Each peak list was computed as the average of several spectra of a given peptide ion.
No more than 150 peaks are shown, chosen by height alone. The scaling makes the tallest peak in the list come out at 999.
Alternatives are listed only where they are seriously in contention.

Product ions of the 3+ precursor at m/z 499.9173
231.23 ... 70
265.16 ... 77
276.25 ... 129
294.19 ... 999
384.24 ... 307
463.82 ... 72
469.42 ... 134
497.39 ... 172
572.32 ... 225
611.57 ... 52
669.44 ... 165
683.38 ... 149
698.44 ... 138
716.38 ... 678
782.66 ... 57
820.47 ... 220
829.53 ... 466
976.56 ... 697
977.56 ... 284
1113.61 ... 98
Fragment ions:
y2-18: 276.25
y2: 294.19
b9^2: 463.82
y4: 572.32
b6: 669.44
y6-18: 698.44
y6: 716.38
b7: 782.66
y7: 829.53
y8: 976.56
y8 isotope: 977.56
y9: 1113.61
Rank 1: GDIVHFLGSYDFK
Est. probability: 99%
Modified residues: none | Calculated monoisotopic mass: 1496.7300 Da | Intensity explained: 77%

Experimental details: The sample is from Zea mays. The peptide ions were fragmented by HCD. Fragment m/z values are accurate only to about 0.5.